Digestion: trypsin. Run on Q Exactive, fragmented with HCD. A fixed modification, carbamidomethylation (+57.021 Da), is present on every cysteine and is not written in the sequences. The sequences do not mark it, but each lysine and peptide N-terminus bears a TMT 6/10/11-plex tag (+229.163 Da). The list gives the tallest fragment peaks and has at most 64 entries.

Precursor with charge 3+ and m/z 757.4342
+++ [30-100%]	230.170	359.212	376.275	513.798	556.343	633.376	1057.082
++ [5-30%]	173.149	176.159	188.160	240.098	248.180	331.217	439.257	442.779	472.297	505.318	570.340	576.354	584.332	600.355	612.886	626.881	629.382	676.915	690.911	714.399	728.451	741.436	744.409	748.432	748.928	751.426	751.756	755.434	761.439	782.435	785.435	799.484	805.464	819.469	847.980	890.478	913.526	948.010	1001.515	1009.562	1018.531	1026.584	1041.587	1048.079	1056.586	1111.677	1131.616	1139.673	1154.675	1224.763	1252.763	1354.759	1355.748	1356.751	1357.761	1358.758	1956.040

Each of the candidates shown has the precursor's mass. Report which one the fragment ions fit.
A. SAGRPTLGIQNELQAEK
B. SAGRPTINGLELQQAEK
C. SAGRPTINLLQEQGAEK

C fits best. b and y ions matched in the spectrum: 7 for A, 9 for B and 21 for C.

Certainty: confident
Matched peaks: 376.28 y1 +K, 505.32 y2 +E, 576.35 y3 +A, 633.38 y4 +G, 761.44 y5 +Q, 890.48 y6 +E, 1018.53 y7 +Q, 1131.62 y8 +L, 1358.76 y10 +NL, 913.53 y14^2+, 1026.58 b8, 513.80 b8^2+, 1139.67 b9 +L, 570.34 b9^2+, 1252.76 b10 +L, 626.88 b10^2+, 690.91 b11^2+ +Q, 755.43 b12^2+ +E, 819.47 b13^2+ +Q, 847.98 b14^2+ +G, 948.01 b16^2+ +AE, 744.41 y5-17, 1001.52 y7-17, 584.33 b4-17, 782.44 b6-17, 1009.56 b8-17, 1111.68 a9, 1224.76 a10, 751.43 prec-18^3+, 751.76 prec-17^3+, 230.17 tag ion